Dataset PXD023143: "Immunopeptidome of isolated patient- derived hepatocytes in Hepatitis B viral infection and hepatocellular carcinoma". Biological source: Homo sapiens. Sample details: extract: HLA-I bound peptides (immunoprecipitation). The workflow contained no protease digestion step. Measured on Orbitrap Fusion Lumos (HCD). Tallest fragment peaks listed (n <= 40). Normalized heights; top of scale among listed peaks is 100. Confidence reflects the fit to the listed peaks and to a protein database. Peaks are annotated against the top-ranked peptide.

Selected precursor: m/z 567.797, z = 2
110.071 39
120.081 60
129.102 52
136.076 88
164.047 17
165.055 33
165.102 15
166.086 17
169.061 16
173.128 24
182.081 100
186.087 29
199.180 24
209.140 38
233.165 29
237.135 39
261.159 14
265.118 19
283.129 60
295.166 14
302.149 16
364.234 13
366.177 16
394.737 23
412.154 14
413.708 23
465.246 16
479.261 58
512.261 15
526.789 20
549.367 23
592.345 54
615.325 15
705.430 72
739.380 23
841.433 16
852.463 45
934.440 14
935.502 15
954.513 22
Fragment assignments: 182.081 [y1], 283.129 [y2], 364.234 [b3], 479.261 [b4], 592.345 [b5], 705.430 [b6], 852.463 [b7], 265.118 [y2-H2O], 412.154 [y3-H2O], 935.502 [b8-H2O], 199.180 [a2], 366.177 [internal LHD], 110.071 [imm H], 136.076 [imm Y]
Candidate: LLHDILM[+15.9949]TY
Estimated probability: 99%
Molecular formula: C52H83N11O15S | Calculated monoisotopic mass: 1133.5791 Da | Explained intensity: 50% | Taxon: Homo sapiens | Residues whose order the peaks leave open: L1-H3